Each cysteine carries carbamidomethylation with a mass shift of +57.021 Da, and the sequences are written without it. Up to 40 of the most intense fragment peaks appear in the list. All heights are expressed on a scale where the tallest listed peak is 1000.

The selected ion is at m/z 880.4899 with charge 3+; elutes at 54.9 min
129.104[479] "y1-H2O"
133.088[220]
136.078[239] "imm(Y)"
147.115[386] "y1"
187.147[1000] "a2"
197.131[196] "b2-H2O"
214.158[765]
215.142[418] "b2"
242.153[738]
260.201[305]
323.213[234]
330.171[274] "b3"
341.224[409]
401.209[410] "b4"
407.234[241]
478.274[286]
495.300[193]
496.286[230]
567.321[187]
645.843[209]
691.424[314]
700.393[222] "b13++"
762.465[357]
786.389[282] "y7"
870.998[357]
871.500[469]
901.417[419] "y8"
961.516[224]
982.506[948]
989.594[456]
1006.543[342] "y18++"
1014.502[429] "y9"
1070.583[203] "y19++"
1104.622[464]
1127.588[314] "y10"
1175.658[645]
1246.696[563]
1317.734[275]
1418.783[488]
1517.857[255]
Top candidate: TIDAVKPFLNKGDILIDGGNTFYK
Probability: 0.90
Alternatives: nothing close
Elemental formula: C122H191N29O36; Theoretical neutral mass: 2638.4007 Da; Precursor mass error: +17.9 ppm; Explained intensity: 36%; Bond coverage: 11 of 23; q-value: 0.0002; Source protein: 6-phosphogluconate dehydrogenase, decarboxylating (gndA, A0A1D2LDY5); Location: 83-106; Measured neutral mass: 2638.448 Da; Residues the ladder does not order: T1-I2, P7-D13, G18-Y23

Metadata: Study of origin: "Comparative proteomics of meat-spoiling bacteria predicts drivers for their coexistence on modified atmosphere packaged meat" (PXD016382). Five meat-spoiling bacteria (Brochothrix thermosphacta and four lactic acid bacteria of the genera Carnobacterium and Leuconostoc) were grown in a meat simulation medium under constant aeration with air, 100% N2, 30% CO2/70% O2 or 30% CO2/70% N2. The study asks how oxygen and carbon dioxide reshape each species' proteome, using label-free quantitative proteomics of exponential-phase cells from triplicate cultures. Recorded for this sample: material: bacterial cells; medium: meat simulation medium; time: exponential growth phase. For digestion, trypsin was used. Precursors were fragmented using HCD; instrument: Q Exactive HF-X.